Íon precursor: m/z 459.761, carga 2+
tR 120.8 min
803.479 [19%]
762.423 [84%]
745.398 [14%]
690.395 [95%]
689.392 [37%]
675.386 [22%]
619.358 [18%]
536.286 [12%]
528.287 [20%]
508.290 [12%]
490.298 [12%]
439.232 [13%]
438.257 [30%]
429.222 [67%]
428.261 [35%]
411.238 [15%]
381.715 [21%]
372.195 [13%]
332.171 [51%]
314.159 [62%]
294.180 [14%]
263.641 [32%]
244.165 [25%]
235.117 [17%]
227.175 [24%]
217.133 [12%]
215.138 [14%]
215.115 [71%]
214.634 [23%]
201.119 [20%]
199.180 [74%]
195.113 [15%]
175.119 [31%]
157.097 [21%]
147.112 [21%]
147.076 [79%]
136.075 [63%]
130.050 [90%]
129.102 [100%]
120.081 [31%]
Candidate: KNWTITR - 0.35; RSAARTTR - 0.05
The fragments do not clearly separate these candidates.
Observed mass: 917.507 Da
Assigned peaks, assuming the first: y1 = 175.119 | y4 = 490.298 | b3 = 429.222

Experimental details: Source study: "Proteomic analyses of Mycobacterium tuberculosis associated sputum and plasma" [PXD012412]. The study covers Mycobacterium tuberculosis and Homo sapiens. Proteomic survey of sputum and blood plasma from people with active tuberculosis, latent tuberculosis and healthy individuals, aiming to find biomarkers that distinguish infection outcomes. Experimental condition: extract: FASP tryptic digest. The protein sample was treated with trypsin for digestion. Fragmentation by HCD; spectra measured on Q Exactive.